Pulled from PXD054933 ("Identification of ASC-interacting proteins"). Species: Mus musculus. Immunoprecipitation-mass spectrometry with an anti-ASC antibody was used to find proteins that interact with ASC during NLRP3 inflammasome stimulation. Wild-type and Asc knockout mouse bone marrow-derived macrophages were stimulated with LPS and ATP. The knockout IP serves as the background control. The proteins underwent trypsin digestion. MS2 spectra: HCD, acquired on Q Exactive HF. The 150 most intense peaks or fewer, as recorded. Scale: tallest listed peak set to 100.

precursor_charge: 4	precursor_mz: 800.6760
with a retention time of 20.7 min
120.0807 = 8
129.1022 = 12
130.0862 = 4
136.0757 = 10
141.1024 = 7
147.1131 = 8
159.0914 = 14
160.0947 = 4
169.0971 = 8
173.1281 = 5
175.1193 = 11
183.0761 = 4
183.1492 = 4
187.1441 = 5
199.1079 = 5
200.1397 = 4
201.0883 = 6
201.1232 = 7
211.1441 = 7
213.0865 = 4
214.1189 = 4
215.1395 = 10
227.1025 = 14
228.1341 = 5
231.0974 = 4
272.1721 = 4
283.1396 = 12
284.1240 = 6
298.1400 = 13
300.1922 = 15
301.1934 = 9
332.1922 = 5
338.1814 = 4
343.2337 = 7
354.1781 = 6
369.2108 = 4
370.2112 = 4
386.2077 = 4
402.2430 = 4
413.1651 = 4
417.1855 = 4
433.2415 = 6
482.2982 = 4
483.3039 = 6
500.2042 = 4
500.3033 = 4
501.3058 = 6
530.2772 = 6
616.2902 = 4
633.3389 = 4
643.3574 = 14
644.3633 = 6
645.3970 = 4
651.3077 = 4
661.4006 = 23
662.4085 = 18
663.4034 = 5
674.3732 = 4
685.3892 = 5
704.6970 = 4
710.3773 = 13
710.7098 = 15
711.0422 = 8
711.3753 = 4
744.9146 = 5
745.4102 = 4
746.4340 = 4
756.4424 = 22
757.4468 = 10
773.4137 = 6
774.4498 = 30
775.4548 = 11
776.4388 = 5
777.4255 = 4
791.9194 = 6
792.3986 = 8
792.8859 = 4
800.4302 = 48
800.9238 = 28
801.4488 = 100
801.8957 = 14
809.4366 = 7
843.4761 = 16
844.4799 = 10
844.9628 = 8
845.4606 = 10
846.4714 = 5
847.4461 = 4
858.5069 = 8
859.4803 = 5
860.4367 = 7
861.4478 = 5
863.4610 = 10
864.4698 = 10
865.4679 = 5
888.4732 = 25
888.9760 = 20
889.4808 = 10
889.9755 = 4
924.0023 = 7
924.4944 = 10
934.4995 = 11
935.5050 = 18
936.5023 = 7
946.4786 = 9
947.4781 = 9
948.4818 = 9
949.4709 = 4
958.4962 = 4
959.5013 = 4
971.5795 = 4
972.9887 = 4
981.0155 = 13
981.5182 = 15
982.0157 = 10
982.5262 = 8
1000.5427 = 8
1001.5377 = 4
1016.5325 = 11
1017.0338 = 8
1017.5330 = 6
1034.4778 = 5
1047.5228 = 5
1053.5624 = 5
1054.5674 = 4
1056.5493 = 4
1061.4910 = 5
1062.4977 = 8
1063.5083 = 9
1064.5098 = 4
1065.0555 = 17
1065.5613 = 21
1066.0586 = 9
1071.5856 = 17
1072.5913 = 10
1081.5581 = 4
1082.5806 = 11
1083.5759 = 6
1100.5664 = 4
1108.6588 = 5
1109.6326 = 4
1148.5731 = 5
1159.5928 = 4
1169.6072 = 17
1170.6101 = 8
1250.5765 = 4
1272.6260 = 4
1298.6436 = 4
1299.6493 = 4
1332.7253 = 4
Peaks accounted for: 129.1022 [y1-H2O]; 130.0862 [y1-NH3]; 147.1131 [y1]; 199.1079 [a2]; 200.1397 [y2-H2O]; 201.1232 [y2-NH3]; 227.1025 [b2]; 283.1396 [internal PAN]; 298.1400 [b3]; 332.1922 [y3]; 354.1781 [internal APAN]; 417.1855 [b4-H2O]; 433.2415 [y4]; 530.2772 [b5-H2O]; 643.3574 [b6-H2O]; 644.3633 [b6-H2O iso1]; 674.3732 [y6]; 710.3773 [y21+++]; 710.7098 [y21+++ iso1]; 711.0422 [y21+++ iso2]; 711.3753 [y21+++ iso3]; 744.9146 [y14++]; 745.4102 [y14++ iso1]; 756.4424 [b7-H2O]; 757.4468 [b7-H2O iso1]; 774.4498 [b7]; 775.4548 [b7 iso1]; 791.9194 [b16++]; 809.4366 [y15++]; 844.9628 [y16++]; 845.4606 [y16++ iso1]; 847.4461 [b17-H2O++]; 858.5069 [y8]; 888.4732 [y17++]; 888.9760 [y17++ iso1]; 889.4808 [y17++ iso2]; 889.9755 [y17++ iso3]; 924.0023 [y18++]; 934.4995 [b19++]; 971.5795 [y9]; 981.0155 [y19++]; 981.5182 [y19++ iso1]; 982.0157 [y19++ iso2]; 982.5262 [y19++ iso3]; 1000.5427 [b9]; 1001.5377 [b9 iso1]; 1016.5325 [y20++]; 1017.0338 [y20++ iso1]; 1017.5330 [y20++ iso2]; 1053.5624 [b10-H2O]; 1054.5674 [b10-H2O iso1]; 1056.5493 [y21-NH3++]; 1065.0555 [y21++]; 1065.5613 [y21++ iso1]; 1066.0586 [y21++ iso2]; 1071.5856 [b10]; 1072.5913 [b10 iso1]; 1100.5664 [y22++]; 1108.6588 [y10]; 1332.7253 [y12]
Sequence: EPAHLLLPEAPANASAEGVSHHLALQLTNAK (firm)
PTMs: none
Formula: C141H227N41O44
Calculated monoisotopic mass: 3198.6786 Da
Precursor mass error: -1.1 ppm
Share of listed intensity explained: 42%
Bonds covered: 20 of 30